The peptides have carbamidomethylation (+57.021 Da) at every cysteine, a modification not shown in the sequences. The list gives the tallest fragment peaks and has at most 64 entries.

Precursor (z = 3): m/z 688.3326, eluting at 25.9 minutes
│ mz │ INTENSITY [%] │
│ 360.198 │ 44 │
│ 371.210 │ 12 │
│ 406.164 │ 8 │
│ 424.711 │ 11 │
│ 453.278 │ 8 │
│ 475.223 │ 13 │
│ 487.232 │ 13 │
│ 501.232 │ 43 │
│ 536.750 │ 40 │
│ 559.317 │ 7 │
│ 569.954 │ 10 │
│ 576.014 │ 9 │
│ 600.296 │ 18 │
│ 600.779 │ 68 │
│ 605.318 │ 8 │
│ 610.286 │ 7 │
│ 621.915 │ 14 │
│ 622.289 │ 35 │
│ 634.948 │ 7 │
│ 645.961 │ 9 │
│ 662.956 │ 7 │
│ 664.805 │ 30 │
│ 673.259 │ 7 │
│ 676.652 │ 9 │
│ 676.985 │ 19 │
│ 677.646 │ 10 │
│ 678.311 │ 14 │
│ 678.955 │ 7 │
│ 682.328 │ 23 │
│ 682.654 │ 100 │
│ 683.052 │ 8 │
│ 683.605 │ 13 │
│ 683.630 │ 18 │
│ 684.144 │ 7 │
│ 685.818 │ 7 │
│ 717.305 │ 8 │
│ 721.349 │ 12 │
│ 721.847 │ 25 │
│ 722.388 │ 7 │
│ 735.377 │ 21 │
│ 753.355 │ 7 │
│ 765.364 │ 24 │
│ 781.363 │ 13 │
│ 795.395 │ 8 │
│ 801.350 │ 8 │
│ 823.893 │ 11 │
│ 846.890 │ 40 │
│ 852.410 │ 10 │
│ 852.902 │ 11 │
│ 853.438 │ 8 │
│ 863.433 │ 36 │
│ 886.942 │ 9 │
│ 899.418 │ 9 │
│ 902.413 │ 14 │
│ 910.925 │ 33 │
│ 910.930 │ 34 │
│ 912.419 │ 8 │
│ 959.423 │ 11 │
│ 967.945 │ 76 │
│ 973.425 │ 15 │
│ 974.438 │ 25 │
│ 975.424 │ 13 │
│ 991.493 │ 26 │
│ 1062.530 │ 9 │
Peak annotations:
mz,ion
360.198,y3 +QGR
475.223,y4 +D
622.289,y5 +F
735.377,y6 +L
863.433,y7 +Q
991.493,y8 +Q
1062.530,y9 +A
600.296,y10++ +H
721.847,y12++ +GW
765.364,y13++ +S
846.890,y14++ +Y
910.925,y15++ +Q
967.945,y16++ +N
678.311,b6
501.232,b8++ +WH
536.750,b9++ +A
600.779,b10++ +Q
664.805,b11++ +Q
721.349,b12++ +L
902.413,y15-NH3++
959.423,y16-NH3++
682.328,precursor-H2O+++
682.654,precursor-NH3+++
Best hit: KNQYSGWHAQQLFDQGR
Probability correct: 99%
Modifications: none; Molecular formula: C91H131N29O27; Error: -0.5 ppm; Cleavages seen: 14 of 16; Neutral mass: 2061.976 Da; Order not shown by the fragments: Q15-R17

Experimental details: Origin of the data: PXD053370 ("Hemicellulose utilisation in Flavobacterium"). The sample originates from Flavobacterium sp. F52. The sample: strain: DSM2064 (UW101); material: whole cells; medium: minimal A medium with glucose. Proteolysis was carried out with trypsin. Mass spectrometer used: Orbitrap Fusion.